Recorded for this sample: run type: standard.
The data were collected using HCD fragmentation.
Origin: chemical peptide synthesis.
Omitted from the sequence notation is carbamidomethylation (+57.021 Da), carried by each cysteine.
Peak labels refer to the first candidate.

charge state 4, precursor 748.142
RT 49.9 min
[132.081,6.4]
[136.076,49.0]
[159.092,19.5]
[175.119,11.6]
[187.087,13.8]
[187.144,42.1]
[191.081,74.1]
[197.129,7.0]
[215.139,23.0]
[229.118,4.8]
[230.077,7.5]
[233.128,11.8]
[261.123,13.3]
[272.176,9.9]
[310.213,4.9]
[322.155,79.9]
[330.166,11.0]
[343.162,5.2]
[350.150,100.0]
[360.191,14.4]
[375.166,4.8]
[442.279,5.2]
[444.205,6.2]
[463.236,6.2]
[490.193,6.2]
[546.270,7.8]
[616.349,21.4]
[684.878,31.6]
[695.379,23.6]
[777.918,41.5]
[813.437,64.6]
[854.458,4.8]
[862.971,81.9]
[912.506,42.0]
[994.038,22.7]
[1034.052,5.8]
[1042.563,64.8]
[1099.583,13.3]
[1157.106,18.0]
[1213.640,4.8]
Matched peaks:
- imm. Y, 136.076
- imm. W, 159.092
- y1, 175.119
- int. IT-CO, 187.144
- int. IT-H2O, 197.129
- int. IT, 215.139
- int. ID, 229.118
- int. DN, 230.077
- int. PY-CO, 233.128
- int. PY, 261.123
- a2, 322.155
- int. TID, 330.166
- int. IDN, 343.162
- b2, 350.150
- int. PYV, 360.191
- int. NPY, 375.166
- y4, 442.279
- b3, 463.236
- int. DNPY, 490.193
- b4-H2O, 546.270
- y12++, 616.349
- y13++, 684.878
- y19+++, 695.379
- y14++, 777.918
- y15++, 813.437
- y16-NH3++, 854.458
- y16++, 862.971
- y17++, 912.506
- y18++, 994.038
- y19-NH3++, 1034.052
- y19++, 1042.563
- y20++, 1099.583
- y21++, 1157.106
- y22++, 1213.640
Hits:
- YWITIDNPYVVAWHGYATGRLAPGIR - 99%
Share of listed intensity explained: 88% | Cleavages seen: 15 of 25 | Measured neutral mass: 2988.539 Da | Order taken from the database: Y1-W2, G15-A22, P23-I25